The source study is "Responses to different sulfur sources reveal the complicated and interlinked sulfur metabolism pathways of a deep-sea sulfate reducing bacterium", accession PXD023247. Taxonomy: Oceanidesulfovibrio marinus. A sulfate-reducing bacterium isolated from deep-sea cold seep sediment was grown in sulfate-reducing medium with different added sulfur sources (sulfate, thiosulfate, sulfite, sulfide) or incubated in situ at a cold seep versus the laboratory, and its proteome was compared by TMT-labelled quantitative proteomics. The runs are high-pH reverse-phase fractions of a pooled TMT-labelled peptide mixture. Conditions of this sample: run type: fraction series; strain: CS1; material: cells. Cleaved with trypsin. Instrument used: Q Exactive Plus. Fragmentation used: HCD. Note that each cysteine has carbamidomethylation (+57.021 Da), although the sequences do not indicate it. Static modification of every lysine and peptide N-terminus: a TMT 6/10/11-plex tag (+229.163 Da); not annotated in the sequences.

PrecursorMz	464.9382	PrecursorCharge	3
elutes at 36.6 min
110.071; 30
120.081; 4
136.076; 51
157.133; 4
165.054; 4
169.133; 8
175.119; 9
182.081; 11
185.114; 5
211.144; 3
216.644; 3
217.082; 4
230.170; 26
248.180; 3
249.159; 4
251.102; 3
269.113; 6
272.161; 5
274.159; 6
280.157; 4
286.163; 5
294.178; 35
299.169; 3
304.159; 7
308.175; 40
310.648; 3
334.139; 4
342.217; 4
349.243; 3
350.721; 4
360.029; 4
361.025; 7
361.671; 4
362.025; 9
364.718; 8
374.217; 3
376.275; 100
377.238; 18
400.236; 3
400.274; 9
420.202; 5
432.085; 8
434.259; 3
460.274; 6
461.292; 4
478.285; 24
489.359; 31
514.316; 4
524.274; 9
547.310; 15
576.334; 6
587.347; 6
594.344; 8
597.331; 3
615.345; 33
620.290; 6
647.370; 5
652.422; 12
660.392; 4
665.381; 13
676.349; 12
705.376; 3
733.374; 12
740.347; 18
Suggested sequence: FTHLAW[+31.9898]K, fairly high
Monoisotopic mass: 1391.7967 Da
Precursor mass error: -2.8 ppm
Bond coverage: 6 of 6
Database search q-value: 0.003
Source protein: Alkyl hydroperoxide reductase C (DQK91_12665, A0A6P1ZEE0)
Residues: 99-105
Explained peaks:
376.275: y_1 +K
594.344: y_2 +W[+31.9898]
665.381: y_3 +A
377.238: b_1 +F
478.285: b_2 +T
615.345: b_3 +H
308.175: b_3(2+)
364.718: b_4(2+) +L
400.236: b_5(2+) +A
576.334: y_2-H2O
647.370: y_3-H2O
460.274: b_2-H2O
597.331: b_3-H2O
299.169: b_3-H2O(2+)
349.243: a_1
587.347: a_3
110.071: imm. H
120.081: imm. F
230.170: tag ion